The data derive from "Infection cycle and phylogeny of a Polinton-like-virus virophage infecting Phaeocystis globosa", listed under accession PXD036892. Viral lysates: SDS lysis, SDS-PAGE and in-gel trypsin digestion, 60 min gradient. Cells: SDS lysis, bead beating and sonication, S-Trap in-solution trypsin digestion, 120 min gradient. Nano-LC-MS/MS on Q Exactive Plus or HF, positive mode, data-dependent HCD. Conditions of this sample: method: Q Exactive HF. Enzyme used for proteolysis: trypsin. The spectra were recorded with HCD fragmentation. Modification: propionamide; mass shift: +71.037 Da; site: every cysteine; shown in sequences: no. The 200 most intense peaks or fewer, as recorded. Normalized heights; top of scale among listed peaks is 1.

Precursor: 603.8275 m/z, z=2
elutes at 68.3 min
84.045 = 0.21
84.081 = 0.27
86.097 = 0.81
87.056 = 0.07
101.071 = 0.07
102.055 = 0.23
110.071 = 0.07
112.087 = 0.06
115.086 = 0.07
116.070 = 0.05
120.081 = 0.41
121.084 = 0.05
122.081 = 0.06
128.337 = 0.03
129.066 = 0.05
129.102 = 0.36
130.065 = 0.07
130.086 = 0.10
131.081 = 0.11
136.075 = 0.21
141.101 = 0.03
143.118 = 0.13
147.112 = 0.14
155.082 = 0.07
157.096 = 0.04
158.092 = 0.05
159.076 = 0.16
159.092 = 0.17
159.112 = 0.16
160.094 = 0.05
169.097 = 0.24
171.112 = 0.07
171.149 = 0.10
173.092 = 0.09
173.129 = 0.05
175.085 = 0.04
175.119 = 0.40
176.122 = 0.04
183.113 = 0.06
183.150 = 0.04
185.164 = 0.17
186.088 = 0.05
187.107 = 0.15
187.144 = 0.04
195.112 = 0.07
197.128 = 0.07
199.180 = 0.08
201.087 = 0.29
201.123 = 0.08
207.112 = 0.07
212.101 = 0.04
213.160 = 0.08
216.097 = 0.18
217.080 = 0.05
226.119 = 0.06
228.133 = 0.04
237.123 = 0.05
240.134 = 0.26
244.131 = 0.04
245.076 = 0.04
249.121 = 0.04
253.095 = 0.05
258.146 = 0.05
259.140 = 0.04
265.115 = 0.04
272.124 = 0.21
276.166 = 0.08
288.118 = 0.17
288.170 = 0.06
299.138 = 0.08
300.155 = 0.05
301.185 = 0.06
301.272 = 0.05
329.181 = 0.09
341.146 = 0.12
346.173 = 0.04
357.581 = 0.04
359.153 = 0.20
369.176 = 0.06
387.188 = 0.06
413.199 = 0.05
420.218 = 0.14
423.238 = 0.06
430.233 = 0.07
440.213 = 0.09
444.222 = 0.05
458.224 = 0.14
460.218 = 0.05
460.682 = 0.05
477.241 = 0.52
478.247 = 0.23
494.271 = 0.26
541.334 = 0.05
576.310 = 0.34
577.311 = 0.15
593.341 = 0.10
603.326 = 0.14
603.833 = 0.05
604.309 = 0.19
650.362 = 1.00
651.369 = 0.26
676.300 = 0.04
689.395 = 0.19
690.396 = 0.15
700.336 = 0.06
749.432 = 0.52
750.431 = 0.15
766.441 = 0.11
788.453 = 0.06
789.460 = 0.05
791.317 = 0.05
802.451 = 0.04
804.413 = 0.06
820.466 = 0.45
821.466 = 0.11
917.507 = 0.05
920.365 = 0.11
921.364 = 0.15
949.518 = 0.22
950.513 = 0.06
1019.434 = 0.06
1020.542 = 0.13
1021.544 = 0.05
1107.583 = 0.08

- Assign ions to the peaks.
  175.119: y1; 276.166: y2; 423.238: y3; 494.271: y4; 593.341: y5; 650.362: y6; 749.432: y7; 820.466: y8; 949.518: y9; 1020.542: y10; 1107.583: y11; 187.107: b2; 258.146: b3; 387.188: b4; 458.224: b5; 158.092: y1-NH3; 259.140: y2-NH3; 477.241: y4-NH3; 576.310: y5-NH3; 802.451: y8-H2O; 169.097: b2-H2O; 240.134: b3-H2O; 369.176: b4-H2O; 440.213: b5-H2O; 159.112: a2; 430.233: a5; 129.102: internal VG-CO; 131.081: internal SA-CO; 143.118: internal AV-CO; 157.096: internal VG; 159.076: internal SA; 171.112: internal AV; 173.092: internal AE-CO; 201.087: internal AE; 228.133: internal AVG; 249.121: internal FT; 272.124: internal AEA; 288.118: internal SAE; 300.155: internal EAV; 359.153: internal SAEA; 84.045: imm E-H2O; 102.055: imm E; 112.087: imm R-NH3; 120.081: imm F; 121.084: imm F isotope; 176.122: y1 isotope; 478.247: y4-NH3 isotope; 577.311: y5-NH3 isotope; 651.369: y6 isotope; 750.431: y7 isotope; 821.466: y8 isotope; 950.513: y9 isotope; 1021.544: y10 isotope

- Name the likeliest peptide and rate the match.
  1. VSAEAVGVAFTR (firm)

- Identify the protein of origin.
  UDP-glucose 6-dehydrogenase (PANT1444_LOCUS1727, A0A7S0DZY5, Phaeocystis antarctica), residues 380 to 391.

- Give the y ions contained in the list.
  y1, y2, y3, y4, y5, y6, y7, y8, y9, y10 and y11.

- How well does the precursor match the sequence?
  The calculated m/z equals 603.8275; accordingly, the error equals 0.0 ppm.